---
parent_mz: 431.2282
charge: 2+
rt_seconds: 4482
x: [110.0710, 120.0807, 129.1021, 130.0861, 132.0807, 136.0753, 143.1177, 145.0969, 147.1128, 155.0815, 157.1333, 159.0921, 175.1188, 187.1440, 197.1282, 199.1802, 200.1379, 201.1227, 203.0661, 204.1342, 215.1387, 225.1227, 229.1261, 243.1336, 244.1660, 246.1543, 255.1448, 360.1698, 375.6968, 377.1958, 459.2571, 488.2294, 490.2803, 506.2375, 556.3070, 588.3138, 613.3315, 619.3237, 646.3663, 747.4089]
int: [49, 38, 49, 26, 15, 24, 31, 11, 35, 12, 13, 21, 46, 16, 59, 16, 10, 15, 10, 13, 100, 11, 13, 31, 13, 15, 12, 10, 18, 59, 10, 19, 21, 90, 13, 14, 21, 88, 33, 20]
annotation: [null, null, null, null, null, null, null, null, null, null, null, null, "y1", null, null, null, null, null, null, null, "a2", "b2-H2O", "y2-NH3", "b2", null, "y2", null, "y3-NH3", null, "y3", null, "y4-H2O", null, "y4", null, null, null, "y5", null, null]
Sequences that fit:
1. ELLEMAR (high)
Mods: none
Formula: C36H64N10O12S
Calculated mass: 860.4426 Da
Error: -0.9 ppm
Backbone bonds with an ion: 5 of 6
Organism: Mus musculus
Observed mass: 860.442 Da
Order taken from the database: E1-L2

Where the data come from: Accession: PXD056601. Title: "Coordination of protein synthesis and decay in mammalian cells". Sample source (organism): Mus musculus. Enzymatic digestion was performed using trypsin. For these measurements the instrument was Orbitrap Exploris 480 and fragmentation was done by HCD.